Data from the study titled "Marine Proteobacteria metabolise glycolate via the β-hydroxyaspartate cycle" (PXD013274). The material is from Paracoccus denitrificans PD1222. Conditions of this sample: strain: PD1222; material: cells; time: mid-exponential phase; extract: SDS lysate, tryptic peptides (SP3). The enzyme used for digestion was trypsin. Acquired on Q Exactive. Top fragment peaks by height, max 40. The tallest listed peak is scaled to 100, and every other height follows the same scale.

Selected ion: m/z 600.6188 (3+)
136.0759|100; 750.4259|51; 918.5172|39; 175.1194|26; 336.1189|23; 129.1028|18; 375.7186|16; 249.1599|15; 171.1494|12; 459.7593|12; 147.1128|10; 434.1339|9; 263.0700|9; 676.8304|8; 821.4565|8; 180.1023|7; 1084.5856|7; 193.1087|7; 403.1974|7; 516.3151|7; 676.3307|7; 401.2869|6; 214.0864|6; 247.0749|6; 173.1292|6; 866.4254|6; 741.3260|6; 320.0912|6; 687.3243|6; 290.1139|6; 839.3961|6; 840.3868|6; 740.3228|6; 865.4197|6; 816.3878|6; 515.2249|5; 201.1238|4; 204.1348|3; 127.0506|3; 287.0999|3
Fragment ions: 175.12 [y1+ +R] | 401.29 [y3+ +IL] | 516.32 [y4+ +D] | 750.43 [y6+ +PH] | 375.72 [y6++] | 821.46 [y7+ +A] | 918.52 [y8+ +P] | 459.76 [y8++] | 676.33 [y12++] | 336.12 [b3+ +GDY] | 263.07 [int(M(ox)D)] | 287.10 [int(DGN)] | 320.09 [int(M(ox)DG)] | 434.13 [int(M(ox)DGN)] | 136.08 [imm. Y] | 676.83 [y12++ isotope]
Peptide candidates:
#1 GDYIM(ox)DGNPAPHDILR: confident, 99%
Modifications: oxidation on M5; Precursor mass error: +2.1 ppm; Matched intensity: 66%; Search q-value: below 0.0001; Protein's organism: Paracoccus denitrificans; Measured neutral mass: 1798.835 Da; Order not fixed by the main ion series: G1-Y3, M5-N8, P11-H12